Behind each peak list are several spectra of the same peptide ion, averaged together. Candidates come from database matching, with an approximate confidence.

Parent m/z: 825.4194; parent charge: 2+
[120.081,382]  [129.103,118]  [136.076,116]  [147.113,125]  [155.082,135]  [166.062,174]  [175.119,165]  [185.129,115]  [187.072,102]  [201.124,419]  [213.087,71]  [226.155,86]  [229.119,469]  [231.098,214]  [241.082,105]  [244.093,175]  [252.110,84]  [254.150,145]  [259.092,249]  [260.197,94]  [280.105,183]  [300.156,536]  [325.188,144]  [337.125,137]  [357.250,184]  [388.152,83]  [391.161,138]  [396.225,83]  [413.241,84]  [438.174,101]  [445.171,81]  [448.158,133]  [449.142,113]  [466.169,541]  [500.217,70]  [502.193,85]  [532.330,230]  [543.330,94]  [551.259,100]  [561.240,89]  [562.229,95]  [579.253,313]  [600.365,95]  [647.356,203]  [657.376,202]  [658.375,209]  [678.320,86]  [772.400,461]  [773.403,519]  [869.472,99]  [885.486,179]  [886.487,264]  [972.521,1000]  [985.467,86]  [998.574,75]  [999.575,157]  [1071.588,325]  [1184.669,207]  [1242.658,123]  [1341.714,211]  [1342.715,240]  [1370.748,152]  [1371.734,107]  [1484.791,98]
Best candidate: (fo)-HNGEIVPLDDIMLR (prob. 99%)
Chemical formula: C71H116N20O23S | Backbone bonds with an ion: 9 of 13 | Protein: Magnesium-transporting ATPase, P-type 1 (mgtA, P0ABB8) | Protein positions: 483-496 | Taxon: Escherichia coli | Stretches of unproven order: P7-D9, I11-L13
Fragment annotation:
mz,ion
175.119,y1
532.330,y4
647.356,y5
972.521,y8
1071.588,y9
1184.669,y10
1370.748,y12
1484.791,y13
166.062,b1
280.105,b2
337.125,b3
466.169,b4
579.253,b5
678.320,b6
448.158,b4-H2O
449.142,b4-NH3
561.240,b5-H2O
562.229,b5-NH3
252.110,a2
438.174,a4
551.259,a5
300.156,internal GEI
1371.734,y12 isotope

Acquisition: Species: Escherichia coli. Ion dissociation was performed by HCD.